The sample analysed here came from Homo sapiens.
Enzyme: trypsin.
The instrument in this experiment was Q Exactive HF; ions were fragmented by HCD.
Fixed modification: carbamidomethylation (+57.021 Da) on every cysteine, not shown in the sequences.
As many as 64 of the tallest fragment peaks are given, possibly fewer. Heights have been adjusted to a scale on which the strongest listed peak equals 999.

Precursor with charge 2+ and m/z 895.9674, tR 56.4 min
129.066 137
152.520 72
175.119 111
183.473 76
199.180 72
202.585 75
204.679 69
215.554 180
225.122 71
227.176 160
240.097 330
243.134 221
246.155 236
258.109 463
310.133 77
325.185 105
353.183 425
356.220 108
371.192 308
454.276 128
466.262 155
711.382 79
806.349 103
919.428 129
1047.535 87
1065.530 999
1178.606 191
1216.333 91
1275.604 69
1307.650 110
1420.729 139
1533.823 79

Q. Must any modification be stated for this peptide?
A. No modification to report.

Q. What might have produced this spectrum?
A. EQLLELPEQQEGHLK (99%)

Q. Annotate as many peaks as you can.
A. 199.180: internal LL-CO; 225.122: internal LE-H2O; 227.176: internal LL; 240.097: b2-H2O; 243.134: internal LE; 258.109: b2; 353.183: b3-H2O; 356.220: internal LLE; 371.192: b3; 454.276: y4; 466.262: b4-H2O; 711.382: y6; 1047.535: y9-H2O; 1065.530: y9; 1178.606: y10; 1307.650: y11; 1420.729: y12; 1533.823: y13